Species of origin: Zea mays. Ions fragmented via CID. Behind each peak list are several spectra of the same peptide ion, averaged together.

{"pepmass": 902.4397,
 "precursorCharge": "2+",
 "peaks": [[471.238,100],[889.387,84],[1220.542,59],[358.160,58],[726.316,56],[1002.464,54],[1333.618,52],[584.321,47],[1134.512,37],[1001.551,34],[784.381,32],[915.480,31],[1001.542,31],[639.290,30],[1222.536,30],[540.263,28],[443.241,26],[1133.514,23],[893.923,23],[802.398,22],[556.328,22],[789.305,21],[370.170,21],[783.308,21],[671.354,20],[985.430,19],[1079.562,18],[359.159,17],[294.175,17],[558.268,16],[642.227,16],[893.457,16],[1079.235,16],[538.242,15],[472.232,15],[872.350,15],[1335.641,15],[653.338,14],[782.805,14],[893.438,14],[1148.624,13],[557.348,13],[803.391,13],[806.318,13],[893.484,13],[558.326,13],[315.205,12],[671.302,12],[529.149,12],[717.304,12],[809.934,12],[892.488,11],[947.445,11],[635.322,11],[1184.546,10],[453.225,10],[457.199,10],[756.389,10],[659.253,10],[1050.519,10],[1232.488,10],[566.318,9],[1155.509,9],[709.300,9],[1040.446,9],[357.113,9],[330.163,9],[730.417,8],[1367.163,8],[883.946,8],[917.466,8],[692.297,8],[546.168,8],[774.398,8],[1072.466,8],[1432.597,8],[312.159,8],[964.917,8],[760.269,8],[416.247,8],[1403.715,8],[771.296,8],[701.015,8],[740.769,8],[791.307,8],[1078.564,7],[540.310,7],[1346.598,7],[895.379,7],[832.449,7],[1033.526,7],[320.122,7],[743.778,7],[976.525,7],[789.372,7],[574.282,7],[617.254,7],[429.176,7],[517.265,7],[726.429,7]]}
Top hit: IDEILSMLYSTDEFK, probability 0.99
Calculated monoisotopic mass: 1802.8648 Da; Bond coverage: 10 of 14; Order not fixed by the main ion series: I1-E3, D12-E13, F14-K15
Fragment ions: 294.175 [y2] | 538.242 [y4] | 639.290 [y5] | 726.316 [y6] | 889.387 [y7] | 1002.464 [y8] | 1133.514 [y9] | 1220.542 [y10] | 1333.618 [y11] | 358.160 [b3] | 471.238 [b4] | 584.321 [b5] | 671.354 [b6] | 802.398 [b7] | 915.480 [b8] | 1078.564 [b9] | 709.300 [y6-NH3] | 872.350 [y7-NH3] | 985.430 [y8-NH3] | 453.225 [b4-H2O] | 566.318 [b5-H2O] | 653.338 [b6-H2O] | 784.381 [b7-H2O] | 330.163 [a3] | 443.241 [a4] | 556.328 [a5] | 774.398 [a7] | 893.438 [prec-H2O++] | 893.923 [prec-NH3++] | 359.159 [b3 iso1] | 803.391 [b7 iso1]